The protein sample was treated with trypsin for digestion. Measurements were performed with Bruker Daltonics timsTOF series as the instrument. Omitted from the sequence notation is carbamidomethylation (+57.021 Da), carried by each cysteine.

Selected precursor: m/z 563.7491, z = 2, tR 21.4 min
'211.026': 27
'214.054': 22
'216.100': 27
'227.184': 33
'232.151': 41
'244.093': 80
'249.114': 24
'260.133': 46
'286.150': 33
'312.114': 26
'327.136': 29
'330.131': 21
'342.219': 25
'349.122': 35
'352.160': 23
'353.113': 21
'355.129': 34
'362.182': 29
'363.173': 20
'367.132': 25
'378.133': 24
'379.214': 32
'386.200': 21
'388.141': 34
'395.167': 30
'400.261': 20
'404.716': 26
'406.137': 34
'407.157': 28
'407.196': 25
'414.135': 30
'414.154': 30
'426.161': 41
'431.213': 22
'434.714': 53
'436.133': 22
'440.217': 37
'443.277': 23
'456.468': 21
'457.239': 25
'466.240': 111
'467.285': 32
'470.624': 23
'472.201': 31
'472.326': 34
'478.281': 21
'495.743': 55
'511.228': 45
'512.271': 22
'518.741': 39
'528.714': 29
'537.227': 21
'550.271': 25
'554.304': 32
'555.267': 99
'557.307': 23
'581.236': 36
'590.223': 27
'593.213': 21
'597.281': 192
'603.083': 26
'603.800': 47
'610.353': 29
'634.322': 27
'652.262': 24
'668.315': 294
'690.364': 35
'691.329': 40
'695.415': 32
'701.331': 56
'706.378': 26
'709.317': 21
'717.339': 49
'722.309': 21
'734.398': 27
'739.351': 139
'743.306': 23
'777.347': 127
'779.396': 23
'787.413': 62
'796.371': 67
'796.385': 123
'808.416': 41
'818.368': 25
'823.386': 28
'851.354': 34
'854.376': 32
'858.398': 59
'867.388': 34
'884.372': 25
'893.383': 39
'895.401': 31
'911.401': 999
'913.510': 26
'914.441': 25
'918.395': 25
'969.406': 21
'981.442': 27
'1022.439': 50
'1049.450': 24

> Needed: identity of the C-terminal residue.
Arginine, symbol R.

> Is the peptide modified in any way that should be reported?
Yes, it bears deamidation on N3.

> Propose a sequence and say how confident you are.
SQN[Deamidated]GAAMSFGR
Assignment confidence: very high, 99%

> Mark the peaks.
216.100 [b2], 244.093 [int. QN[Deamidated]], 362.182 [y3-NH3], 379.214 [y3], 388.141 [b4], 466.240 [y4], 511.228 [y10-H2O^2], 597.281 [y5], 668.315 [y6], 739.351 [y7], 796.371 [y8], 893.383 [y9-H2O], 911.401 [y9], 1022.439 [y10-NH3]

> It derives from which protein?
Formate acetyltransferase 1 (pflB, P09373, Escherichia coli), residues 269 to 279.

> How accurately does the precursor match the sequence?
Theory gives m/z 563.7509; the error is then -3.2 ppm.

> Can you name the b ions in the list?
b2 and b4.

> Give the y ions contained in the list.
y3, y4, y5, y6, y7, y8 and y9.